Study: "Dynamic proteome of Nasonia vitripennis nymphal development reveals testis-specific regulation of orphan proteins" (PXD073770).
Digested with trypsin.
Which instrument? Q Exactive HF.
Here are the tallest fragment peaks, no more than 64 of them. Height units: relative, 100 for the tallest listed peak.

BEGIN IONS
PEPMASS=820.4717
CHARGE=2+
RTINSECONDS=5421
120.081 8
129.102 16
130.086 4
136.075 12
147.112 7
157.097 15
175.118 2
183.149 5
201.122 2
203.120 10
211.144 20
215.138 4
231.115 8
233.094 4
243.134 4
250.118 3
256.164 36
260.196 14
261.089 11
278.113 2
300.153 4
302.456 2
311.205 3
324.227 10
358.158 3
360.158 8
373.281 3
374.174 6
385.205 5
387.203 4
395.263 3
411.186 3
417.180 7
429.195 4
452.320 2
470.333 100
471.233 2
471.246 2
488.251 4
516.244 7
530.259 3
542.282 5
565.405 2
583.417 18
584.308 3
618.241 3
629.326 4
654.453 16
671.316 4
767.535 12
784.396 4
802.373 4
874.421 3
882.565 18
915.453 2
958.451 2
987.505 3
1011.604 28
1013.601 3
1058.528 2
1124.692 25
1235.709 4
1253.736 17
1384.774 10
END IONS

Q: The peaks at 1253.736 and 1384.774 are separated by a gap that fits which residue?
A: The difference is 131.038, which corresponds to methionine (M), residue mass 131.040.

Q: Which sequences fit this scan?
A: GVVMELEDLALPLLK
Confidence in the match: confident

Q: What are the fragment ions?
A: 129.102 [a2]; 130.086 [y1-NH3]; 147.112 [y1]; 157.097 [b2]; 183.149 [LP-CO internal]; 203.120 [VM-CO internal]; 211.144 [LP internal]; 215.138 [EL-CO internal]; 231.115 [VM internal]; 233.094 [ME-CO internal]; 243.134 [EL internal]; 256.164 [b3]; 260.196 [y2]; 261.089 [ME internal]; 300.153 [DLA internal]; 324.227 [LPL internal]; 358.158 [LED internal]; 360.158 [VME internal]; 373.281 [y3]; 374.174 [MEL internal]; 387.203 [b4]; 395.263 [LALP internal]; 429.195 [EDLA internal]; 452.320 [y4-H2O]; 470.333 [y4]; 471.246 [LEDL internal]; 488.251 [a5]; 516.244 [b5]; 583.417 [y5]; 629.326 [b6]; 654.453 [y6]; 767.535 [y7]; 882.565 [y8]; 1011.604 [y9]; 1124.692 [y10]; 1235.709 [y11-H2O]; 1253.736 [y11]; 1384.774 [y12]

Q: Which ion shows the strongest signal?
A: The peak at m/z 470.333 comes from y4, that is, the last 4 residues (PLLK), charge 1+.

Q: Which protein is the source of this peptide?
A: Malate dehydrogenase (100119291, A0A7M7G6L7), residues 52 to 66.

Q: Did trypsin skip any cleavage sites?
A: No missed sites.